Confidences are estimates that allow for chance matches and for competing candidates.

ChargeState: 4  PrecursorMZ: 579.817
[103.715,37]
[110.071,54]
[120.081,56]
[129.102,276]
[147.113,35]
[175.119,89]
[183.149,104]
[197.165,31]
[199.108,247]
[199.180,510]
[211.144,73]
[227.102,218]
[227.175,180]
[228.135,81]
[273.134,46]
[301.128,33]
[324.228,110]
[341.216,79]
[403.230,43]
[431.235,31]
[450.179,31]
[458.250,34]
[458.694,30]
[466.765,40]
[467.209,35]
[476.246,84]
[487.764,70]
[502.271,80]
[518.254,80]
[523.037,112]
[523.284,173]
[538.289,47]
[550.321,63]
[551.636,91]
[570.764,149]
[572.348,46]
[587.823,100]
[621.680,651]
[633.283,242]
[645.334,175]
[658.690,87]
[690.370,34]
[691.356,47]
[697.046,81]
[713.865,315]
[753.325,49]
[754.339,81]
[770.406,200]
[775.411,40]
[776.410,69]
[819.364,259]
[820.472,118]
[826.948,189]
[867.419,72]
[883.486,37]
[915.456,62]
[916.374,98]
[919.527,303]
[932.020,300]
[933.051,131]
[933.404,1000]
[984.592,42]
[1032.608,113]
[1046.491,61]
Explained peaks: 110.071: immonium H, 175.119: y1, 228.135: b3, 324.228: int(PIL), 476.246: y13^3+, 487.764: y9^2+, 523.037: y19^4+, 523.284: y19^4+ M+1, 538.289: y10^2+, 550.321: int(PEPIL), 551.636: y15^3+, 587.823: y11^2+, 621.680: y17^3+, 645.334: y12^2+, 697.046: y19^3+, 713.865: y13^2+, 770.406: y14^2+, 826.948: y15^2+, 883.486: y16^2+, 932.020: y17^2+
Best hit: AGVPEPILIHDVTPTAGTICRR
Certainty: 99%
Could also be: -
Mods: none | Formula: C101H170N30O30S | Backbone bonds with an ion: 11 of 21 | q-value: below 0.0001 | Protein's organism: Akkermansia muciniphila | Measured neutral mass: 2315.239 Da
Looks chimeric with: LINWDDVER/2 at m/z 580.29, with 227.175: b2, 341.216: b3, 403.230: y3, 518.254: y4, 633.283: y5, 819.364: y6, 933.404: y7, 1046.491: y8

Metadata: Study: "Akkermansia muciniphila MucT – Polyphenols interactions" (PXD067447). Taxonomy: Akkermansia muciniphila ATCC BAA-835. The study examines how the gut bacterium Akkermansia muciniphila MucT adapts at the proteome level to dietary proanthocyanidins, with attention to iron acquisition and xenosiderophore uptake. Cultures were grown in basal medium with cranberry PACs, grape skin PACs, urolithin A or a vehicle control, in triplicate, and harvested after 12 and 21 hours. Cleavage enzyme: trypsin. Which instrument and fragmentation? Orbitrap Exploris 480 and HCD.